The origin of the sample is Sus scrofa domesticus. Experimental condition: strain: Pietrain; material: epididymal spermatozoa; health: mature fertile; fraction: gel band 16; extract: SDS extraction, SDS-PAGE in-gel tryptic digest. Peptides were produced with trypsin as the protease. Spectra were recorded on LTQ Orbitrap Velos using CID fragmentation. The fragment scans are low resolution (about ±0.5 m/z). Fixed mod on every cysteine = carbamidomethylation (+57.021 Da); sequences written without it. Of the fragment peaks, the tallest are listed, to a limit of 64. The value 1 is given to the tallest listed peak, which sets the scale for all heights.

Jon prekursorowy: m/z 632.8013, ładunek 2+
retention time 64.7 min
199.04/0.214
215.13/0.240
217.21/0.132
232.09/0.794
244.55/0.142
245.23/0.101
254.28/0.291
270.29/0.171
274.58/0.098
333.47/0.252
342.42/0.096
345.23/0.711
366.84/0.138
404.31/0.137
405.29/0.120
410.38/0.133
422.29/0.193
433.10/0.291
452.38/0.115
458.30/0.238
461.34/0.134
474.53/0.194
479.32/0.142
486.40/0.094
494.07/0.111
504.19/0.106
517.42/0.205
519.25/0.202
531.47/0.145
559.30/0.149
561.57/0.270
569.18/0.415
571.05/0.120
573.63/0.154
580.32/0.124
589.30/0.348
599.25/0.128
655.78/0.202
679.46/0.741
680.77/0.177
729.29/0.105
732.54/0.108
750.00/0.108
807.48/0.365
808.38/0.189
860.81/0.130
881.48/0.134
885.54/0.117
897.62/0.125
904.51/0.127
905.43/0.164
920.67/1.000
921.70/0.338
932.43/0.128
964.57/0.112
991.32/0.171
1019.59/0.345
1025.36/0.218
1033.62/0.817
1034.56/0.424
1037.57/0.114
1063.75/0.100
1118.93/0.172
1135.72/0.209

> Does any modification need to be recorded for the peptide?
No modification to report.

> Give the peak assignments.
333.47 is y(2) +WK; 519.25 is y(3) +W; 679.46 is y(4) +C; 807.48 is y(5) +Q; 404.31 is y(5)^2; 920.67 is y(6) +I; 1033.62 is y(7) +I; 517.42 is y(7)^2; 232.09 is b(2) +AC; 345.23 is b(3) +I; 458.30 is b(4) +I; 932.43 is b(7) +QCW; 729.29 is b(6)-NH3; 808.38 is y(5)+i; 921.70 is y(6)+i; 1034.56 is y(7)+i

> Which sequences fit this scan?
1) ACIIQCWWK, probability 99%

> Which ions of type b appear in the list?
b2, b3, b4 and b7.

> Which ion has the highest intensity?
m/z 920.67 is due to y(6), that is, the last 6 residues (IQCWWK), charge 1+.

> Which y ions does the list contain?
y2, y3, y4, y5, y6 and y7.